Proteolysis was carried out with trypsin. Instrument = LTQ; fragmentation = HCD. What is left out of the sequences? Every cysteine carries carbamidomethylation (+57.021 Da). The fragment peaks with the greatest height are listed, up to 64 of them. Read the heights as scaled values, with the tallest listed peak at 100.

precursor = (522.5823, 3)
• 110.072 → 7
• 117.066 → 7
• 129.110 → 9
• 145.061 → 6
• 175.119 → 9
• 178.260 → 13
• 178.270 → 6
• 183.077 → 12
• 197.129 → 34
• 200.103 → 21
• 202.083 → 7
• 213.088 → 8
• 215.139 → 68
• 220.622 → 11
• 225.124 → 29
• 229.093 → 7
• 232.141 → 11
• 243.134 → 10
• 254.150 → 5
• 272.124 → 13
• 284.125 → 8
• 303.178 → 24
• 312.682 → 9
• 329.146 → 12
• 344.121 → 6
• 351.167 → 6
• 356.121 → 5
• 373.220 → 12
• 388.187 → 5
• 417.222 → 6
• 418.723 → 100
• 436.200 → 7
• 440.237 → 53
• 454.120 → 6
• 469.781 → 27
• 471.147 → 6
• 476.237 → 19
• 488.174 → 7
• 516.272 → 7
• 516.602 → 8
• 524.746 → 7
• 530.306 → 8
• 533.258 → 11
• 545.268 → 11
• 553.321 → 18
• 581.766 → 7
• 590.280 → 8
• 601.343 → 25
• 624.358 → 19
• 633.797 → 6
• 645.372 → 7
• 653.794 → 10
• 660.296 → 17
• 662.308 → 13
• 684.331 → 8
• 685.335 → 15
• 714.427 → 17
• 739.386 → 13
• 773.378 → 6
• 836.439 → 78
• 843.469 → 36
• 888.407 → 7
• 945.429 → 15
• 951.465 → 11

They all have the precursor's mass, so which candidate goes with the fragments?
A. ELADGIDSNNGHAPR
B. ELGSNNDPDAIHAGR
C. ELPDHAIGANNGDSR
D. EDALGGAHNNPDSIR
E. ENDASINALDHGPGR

B
Per candidate, the matched b and y ions number 3 for A, 18 for B, 3 for C, 1 for D and 2 for E.

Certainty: 99%
Peak assignments: 110.072 = immonium H | 117.066 = internal-GS-CO | 145.061 = internal-GS | 175.119 = y1 | 202.083 = internal-SN | 213.088 = internal-DP | 215.139 = a2 | 220.622 = y4++ | 225.124 = b2-H2O | 229.093 = internal-NN | 232.141 = y2 | 243.134 = b2 | 284.125 = internal-PDA | 303.178 = y3 | 312.682 = y6++ | 344.121 = internal-NND | 418.723 = y8++ | 440.237 = y4 | 476.237 = y9++ | 524.746 = y10-NH3++ | 533.258 = y10++ | 553.321 = y5 | 581.766 = y11-NH3++ | 590.280 = y11++ | 624.358 = y6 | 633.797 = y12++ | 653.794 = y13-NH3++ | 662.308 = y13++ | 739.386 = y7 | 836.439 = y8 | 951.465 = y9